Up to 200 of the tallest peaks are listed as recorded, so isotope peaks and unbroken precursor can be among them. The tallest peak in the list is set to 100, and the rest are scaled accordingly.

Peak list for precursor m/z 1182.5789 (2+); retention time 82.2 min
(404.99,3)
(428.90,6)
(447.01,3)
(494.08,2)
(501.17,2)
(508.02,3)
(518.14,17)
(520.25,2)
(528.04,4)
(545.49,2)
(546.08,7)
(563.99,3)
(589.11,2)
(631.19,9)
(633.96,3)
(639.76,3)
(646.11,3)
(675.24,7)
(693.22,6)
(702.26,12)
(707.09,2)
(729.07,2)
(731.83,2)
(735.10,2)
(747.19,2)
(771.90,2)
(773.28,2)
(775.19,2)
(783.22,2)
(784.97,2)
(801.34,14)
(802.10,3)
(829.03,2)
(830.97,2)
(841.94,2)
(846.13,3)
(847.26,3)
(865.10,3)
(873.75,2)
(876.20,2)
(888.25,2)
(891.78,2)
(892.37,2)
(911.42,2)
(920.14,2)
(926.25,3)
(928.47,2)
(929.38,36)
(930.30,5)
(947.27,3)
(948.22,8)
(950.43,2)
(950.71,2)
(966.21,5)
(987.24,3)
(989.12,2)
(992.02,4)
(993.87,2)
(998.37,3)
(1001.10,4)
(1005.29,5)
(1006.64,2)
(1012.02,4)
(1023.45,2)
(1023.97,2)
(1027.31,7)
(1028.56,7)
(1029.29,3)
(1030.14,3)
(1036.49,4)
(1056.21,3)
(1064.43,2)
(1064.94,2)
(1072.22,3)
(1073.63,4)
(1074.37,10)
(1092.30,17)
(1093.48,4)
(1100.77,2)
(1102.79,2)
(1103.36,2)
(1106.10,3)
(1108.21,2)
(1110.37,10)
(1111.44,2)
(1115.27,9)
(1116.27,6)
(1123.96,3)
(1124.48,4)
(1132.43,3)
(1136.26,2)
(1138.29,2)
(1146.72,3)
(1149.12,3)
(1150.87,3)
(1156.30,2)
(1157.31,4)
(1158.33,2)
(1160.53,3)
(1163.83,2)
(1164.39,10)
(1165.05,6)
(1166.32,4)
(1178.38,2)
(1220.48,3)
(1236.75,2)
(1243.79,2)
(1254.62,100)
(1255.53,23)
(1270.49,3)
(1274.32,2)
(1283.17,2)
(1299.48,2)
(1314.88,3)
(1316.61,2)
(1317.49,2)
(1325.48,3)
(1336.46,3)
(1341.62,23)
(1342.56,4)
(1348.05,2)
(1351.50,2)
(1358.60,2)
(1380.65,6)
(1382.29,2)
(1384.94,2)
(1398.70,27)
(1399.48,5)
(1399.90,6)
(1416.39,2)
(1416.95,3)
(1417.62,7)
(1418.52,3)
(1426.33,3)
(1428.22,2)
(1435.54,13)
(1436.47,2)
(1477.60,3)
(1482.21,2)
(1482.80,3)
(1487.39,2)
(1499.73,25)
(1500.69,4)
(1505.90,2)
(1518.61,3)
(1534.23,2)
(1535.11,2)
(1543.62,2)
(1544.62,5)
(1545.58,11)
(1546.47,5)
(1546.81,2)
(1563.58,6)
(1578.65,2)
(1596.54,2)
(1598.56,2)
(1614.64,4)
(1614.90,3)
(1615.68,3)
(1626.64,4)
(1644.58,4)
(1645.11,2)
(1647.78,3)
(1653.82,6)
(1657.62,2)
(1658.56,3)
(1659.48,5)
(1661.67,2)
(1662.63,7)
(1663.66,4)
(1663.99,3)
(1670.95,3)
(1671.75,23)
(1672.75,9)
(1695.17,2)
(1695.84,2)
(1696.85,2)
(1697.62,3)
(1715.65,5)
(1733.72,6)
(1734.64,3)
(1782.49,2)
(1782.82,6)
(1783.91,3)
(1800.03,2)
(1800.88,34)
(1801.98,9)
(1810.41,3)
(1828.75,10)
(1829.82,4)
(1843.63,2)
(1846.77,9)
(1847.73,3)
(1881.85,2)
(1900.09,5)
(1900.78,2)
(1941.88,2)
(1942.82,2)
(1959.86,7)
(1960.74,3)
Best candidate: EYATVEGDTGSPEVQVAILTER
Confidence: 0.99
Mods: none
Share of listed intensity explained: 58%
Bond coverage: 14 of 21
Source protein: Small ribosomal subunit protein uS15 (rpsO, B5ZW25)
Explained peaks: y4 at 518.14, y5 at 631.19, y6 at 702.26, y7 at 801.34, y8 at 929.38, y9 at 1028.56, y11 at 1254.62, y12 at 1341.62, y13 at 1398.70, y14 at 1499.73, y15 at 1614.64, y16 at 1671.75, y17 at 1800.88, b6 at 693.22, b9 at 966.21, b11 at 1110.37, b13 at 1336.46, b14 at 1435.54, b15 at 1563.58, b16 at 1662.63, b17 at 1733.72, b18 at 1846.77, b19 at 1959.86, y4-NH3 at 501.17, y13-H2O at 1380.65, y16-H2O at 1653.82, y17-H2O at 1782.82, b4-H2O at 447.01, b5-H2O at 546.08, b6-H2O at 675.24, b8-H2O at 847.26, b9-H2O at 948.22, b10-H2O at 1005.29, b11-H2O at 1092.30, b15-H2O at 1545.58, b17-H2O at 1715.65, b18-H2O at 1828.75, b19-NH3 at 1942.82, y8 isotope at 930.30, b11-H2O isotope at 1093.48, b11 isotope at 1111.44, y11 isotope at 1255.53, y12 isotope at 1342.56, b14 isotope at 1436.47, y14 isotope at 1500.69, b16 isotope at 1663.66, y16 isotope at 1672.75, b17 isotope at 1734.64, y17-H2O isotope at 1783.91, y17 isotope at 1801.98, b18 isotope at 1847.73, b19 isotope at 1960.74

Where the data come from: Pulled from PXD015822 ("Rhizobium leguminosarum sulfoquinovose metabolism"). The biological source of the sample is Rhizobium cf. leguminosarum. Sample details: material: whole cell lysate; treatment: sulfoquinovose. Cleaved with trypsin. Instrument used: LTQ Orbitrap Elite. Fragmentation used: CID. Low-resolution MS/MS; allow 0.5 m/z on fragment masses.